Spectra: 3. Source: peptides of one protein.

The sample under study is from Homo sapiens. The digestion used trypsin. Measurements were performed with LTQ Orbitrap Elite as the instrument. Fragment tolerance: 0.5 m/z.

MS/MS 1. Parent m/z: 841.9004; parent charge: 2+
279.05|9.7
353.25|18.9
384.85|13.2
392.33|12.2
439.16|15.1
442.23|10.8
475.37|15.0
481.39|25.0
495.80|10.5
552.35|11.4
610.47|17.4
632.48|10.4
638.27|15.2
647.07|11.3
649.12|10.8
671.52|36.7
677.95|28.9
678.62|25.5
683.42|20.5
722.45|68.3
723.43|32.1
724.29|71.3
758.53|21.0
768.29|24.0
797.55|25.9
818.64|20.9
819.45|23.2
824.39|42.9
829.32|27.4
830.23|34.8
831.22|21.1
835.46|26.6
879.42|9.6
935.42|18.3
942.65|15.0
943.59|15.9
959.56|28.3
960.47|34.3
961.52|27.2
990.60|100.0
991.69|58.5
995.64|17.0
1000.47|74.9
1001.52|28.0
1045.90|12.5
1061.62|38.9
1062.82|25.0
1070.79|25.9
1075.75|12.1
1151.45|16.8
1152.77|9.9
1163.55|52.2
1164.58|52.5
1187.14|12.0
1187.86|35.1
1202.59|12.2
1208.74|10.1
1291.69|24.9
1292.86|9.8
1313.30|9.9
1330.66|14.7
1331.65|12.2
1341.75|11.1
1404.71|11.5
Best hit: MFLQYYLNEQGDR(+6)
Posterior probability: 99%
Fragment annotation: 279.05 -> b2; 353.25 -> y3; 392.33 -> b3; 481.39 -> y4; 610.47 -> y5; 683.42 -> b5; 724.29 -> y6; 819.45 -> y7-18; 829.32 -> b6-17; 959.56 -> b7; 1000.47 -> y8; 1001.52 -> y8 isotope; 1163.55 -> y9; 1202.59 -> b9; 1291.69 -> y10; 1292.86 -> y10 isotope; 1330.66 -> b10; 1331.65 -> b10 isotope; 1404.71 -> y11

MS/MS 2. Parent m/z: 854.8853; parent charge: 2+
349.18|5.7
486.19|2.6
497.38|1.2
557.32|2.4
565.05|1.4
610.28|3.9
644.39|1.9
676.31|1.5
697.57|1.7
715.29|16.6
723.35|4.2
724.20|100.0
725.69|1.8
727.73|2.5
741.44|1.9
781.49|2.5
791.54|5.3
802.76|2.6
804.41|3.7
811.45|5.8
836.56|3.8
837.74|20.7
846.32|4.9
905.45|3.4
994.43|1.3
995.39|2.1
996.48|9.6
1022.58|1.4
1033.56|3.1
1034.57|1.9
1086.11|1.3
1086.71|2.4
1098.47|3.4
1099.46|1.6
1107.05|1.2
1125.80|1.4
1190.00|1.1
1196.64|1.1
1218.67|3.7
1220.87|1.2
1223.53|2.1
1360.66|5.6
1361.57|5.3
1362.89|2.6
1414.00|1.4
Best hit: FDPMGQQTC(cam)SAHPAR(+6)
Posterior probability: 99%
Fragment annotation: 349.18 -> y3; 486.19 -> y4; 557.32 -> y5; 644.39 -> y6; 676.31 -> b6; 715.29 -> y13-18^2 or y13-17^2; 724.20 -> y13^2; 781.49 -> y14^2; 1033.56 -> y9; 1034.57 -> y9 isotope; 1218.67 -> y11; 1223.53 -> b11; 1360.66 -> b12; 1361.57 -> b12 isotope

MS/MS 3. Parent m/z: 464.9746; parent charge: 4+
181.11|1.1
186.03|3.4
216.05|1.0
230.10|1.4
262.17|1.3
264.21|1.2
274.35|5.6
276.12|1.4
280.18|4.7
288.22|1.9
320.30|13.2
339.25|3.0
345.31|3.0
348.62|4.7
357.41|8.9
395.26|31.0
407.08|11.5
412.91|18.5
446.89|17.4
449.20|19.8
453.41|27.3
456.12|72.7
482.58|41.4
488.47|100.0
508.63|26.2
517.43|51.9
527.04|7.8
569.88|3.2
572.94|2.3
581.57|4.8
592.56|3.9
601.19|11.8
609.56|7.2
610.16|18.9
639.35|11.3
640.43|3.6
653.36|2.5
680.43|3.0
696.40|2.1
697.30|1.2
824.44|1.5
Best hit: K(+4)FDPM(ox)GQQTC(cam)SAHPAR(+6)
Posterior probability: 99%
Fragment annotation: 280.18 -> b2; 320.30 -> b5^2; 345.31 -> y9^3; 348.62 -> b6^2; 395.26 -> b3; 407.08 -> y11^3; 412.91 -> b7^2; 453.41 -> y8^2; 456.12 -> y12^3; 488.47 -> y13^3; 508.63 -> y9-18^2 or y9-17^2; 517.43 -> y9^2; 581.57 -> y10^2; 601.19 -> y11-18^2 or y11-17^2; 610.16 -> y11^2; 639.35 -> b5; 640.43 -> b5 isotope; 696.40 -> b6; 697.30 -> b6 isotope; 824.44 -> b7

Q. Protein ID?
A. H/ACA ribonucleoprotein complex subunit 3 (NOP10, Q9NPE3).

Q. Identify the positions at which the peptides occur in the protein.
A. MFLQYYLNEQGDR (1-13), KFDPMGQQTCSAHPAR (19-34), FDPMGQQTCSAHPAR (20-34).

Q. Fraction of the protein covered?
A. The peptides include 29 of the 64 residues of the protein (45%).